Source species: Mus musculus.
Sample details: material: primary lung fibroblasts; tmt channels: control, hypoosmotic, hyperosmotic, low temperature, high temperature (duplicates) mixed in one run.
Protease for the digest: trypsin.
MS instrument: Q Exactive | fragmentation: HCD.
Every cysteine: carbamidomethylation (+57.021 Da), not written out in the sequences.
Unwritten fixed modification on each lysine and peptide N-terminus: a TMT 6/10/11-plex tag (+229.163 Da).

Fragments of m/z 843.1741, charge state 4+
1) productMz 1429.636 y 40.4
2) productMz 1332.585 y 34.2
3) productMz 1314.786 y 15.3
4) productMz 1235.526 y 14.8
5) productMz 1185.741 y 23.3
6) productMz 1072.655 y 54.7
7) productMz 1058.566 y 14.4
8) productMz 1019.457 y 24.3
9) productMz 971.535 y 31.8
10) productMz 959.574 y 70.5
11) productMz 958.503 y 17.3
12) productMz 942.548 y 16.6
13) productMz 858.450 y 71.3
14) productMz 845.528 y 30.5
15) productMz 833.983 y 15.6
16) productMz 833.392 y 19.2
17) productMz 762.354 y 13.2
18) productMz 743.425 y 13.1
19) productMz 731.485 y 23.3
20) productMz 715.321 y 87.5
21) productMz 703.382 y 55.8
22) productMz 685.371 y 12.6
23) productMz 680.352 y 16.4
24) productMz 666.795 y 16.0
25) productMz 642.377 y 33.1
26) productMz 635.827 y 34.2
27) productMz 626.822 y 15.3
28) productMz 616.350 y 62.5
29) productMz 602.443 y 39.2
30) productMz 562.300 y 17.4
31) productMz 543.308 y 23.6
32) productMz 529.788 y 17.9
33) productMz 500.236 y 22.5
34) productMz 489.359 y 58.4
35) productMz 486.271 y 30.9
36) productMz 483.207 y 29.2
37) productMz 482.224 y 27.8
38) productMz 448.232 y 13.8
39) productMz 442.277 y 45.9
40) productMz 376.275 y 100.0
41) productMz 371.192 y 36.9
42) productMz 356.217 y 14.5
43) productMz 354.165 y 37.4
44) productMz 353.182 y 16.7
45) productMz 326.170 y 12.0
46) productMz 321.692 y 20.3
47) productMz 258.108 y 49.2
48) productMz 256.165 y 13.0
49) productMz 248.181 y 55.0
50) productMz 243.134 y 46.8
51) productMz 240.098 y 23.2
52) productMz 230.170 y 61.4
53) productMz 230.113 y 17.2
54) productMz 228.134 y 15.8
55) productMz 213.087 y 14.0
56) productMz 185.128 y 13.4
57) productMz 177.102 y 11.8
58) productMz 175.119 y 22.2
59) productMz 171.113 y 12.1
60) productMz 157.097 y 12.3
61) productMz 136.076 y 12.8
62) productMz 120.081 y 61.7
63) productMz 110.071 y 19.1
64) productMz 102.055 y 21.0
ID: QNAVTDLSTEAVGVAIAAPPSEGEANAELCR, 90%
Modifications: only the fixed ones; Precursor mass error: -1.4 ppm; Share of listed intensity explained: 35%; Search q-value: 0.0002; Protein: UPF0235 protein C15orf40 homolog (Q9CRC3); Neutral mass: 3368.667 Da; Order taken from the database: Q1-A3, T9-A18, S21-E22, G23-E24, N26-E28, L29-C30
Fragment annotation: 715.321 is y13(2+); 858.450 is b6; 230.170 is tag ion; 258.108 is internal-GEA; 1429.636 is y13; 1332.585 is y12; 642.377 is b4; 971.535 is b7; 1019.457 is y9; 543.308 is b3; 240.098 is internal-GEA-H2O; 175.119 is y1; 102.055 is immonium E; 833.392 is y7; 353.182 is internal-APPS; 666.795 is y12(2+); 228.134 is internal-AVG; 1235.526 is y11; 1058.566 is b8; 448.232 is y3; 762.354 is y6; 743.425 is b5; 256.165 is internal-VGV